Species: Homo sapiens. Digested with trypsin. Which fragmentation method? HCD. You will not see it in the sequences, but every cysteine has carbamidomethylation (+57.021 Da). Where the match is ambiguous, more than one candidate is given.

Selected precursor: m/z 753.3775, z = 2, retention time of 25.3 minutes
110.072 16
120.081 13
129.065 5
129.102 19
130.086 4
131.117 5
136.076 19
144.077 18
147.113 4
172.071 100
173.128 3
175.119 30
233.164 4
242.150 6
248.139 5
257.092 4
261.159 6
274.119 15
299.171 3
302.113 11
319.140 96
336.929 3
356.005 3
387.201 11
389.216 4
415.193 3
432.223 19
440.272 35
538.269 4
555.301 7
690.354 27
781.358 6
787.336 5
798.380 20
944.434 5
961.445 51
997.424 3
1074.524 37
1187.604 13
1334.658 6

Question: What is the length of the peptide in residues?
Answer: The peptide has 11 residues.

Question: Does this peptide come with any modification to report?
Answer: Yes, record carbamylation on the N-terminus.

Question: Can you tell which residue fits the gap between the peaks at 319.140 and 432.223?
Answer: The interval measures 113.083 and matches leucine or isoleucine (L/I), residue mass 113.084.

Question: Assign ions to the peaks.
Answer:
y1 +R: 175.119
y3 +HK: 440.272
y4 +D: 555.301
y6 +NE: 798.380
y7 +Y: 961.445
y8 +I: 1074.524
y9 +L: 1187.604
b1 +[+43.0058]-Q: 172.071
b2 +F: 319.140
b3 +L: 432.223
y4-NH3: 538.269
y6-NH3: 781.358
b2-NH3: 302.113
b3-NH3: 415.193
b5-H2O: 690.354
a1: 144.077
internal-FL-CO: 233.164
internal-FL: 261.159
immonium H: 110.072
immonium F: 120.081
immonium Y: 136.076

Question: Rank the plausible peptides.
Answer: [+43.0058]-QFLIYNEDHKR - secure

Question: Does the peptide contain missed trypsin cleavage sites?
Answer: The chain stayed uncut after K10, which makes 1.

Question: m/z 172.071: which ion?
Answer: m/z 172.071 is due to b1, that is, the first residue (Q), charge 1+.

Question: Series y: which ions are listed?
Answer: y1, y3, y4, y6, y7, y8 and y9.

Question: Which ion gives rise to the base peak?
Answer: The ion at m/z 172.071 is b1, corresponding to the first residue (Q), charge 1+.